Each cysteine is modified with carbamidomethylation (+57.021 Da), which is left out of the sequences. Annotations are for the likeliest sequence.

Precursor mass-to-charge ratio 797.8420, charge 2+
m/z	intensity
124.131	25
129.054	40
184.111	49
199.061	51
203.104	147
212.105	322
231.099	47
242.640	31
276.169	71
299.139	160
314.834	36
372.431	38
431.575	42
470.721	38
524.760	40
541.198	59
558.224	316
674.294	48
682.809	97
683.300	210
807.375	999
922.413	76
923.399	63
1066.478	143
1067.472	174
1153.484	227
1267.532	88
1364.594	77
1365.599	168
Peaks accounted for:
184.111 internal PN-CO
203.104 a2
212.105 internal PN
231.099 b2
276.169 y2
299.139 internal PNS
558.224 internal PNSGSD
807.375 y7
1153.484 y11
1267.532 y12
1364.594 y13
Assignment: TEPNSGSDPSSMETR, probability 90%
Modified residues: none
Precursor mass error: +7.4 ppm
Backbone bonds with an ion: 5 of 14
Source protein: Glutaryl-CoA dehydrogenase, mitochondrial (GCDH, Q92947)
Species: Homo sapiens
Order not shown by the fragments: T1-E2, S5-D8, P9-E13, T14-R15

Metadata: Source organism: Homo sapiens. Fragment ions were generated by HCD.